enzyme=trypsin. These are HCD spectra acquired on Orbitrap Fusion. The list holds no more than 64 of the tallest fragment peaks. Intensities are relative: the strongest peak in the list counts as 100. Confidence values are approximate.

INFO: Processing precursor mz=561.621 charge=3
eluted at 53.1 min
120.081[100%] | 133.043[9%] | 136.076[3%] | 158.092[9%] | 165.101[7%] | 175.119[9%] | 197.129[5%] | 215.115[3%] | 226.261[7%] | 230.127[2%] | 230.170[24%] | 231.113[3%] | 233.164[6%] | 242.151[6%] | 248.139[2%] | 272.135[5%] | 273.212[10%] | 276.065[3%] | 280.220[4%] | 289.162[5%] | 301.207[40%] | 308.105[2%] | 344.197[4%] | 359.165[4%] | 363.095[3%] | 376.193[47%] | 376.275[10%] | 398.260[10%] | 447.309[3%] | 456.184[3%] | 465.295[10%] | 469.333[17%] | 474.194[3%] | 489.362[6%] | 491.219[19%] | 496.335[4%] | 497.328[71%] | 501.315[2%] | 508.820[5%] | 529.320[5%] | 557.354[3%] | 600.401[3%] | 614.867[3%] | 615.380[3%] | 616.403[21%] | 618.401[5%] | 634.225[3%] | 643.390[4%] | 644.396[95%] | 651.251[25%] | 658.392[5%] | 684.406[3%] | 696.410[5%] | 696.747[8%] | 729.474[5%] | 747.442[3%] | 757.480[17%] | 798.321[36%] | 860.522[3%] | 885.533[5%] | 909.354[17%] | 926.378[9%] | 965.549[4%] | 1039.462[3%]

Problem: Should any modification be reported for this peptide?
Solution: Yes - a TMT 6/10/11-plex tag on the N-terminus and carbamidomethylation on C8.

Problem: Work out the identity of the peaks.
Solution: 120.081 (imm F), 644.396 (b4), 497.328 (b3), 376.193 (y4), 301.207 (b1), 798.321 (y7), 651.251 (y6), 230.170 (intact tag), 616.403 (a4), 491.219 (y5), 909.354 (y8-17), 469.333 (a3), 757.480 (b5), 273.212 (a1), 398.260 (b2), 926.378 (y8), 175.119 (y1), 133.043 (imm C(cam)), 158.092 (y1-17), 242.151 (int. LQ), 885.533 (b6), 289.162 (y3), 272.135 (y3-17), 197.129 (int. PV), 359.165 (y4-17), 344.197 (int. PVF), 215.115 (y2-17), 276.065 (int. C[Carbamidomethyl]D), 363.095 (int. C[Carbamidomethyl]DS), 1039.462 (y9), 634.225 (y6-17), 474.194 (y5-17), 308.105 (int. FC[Carbamidomethyl])

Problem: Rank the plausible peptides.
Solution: [TMT6plex]-APVFLQFC[Carbamidomethyl]DSGGR
P(correct): 99%
Close rivals: -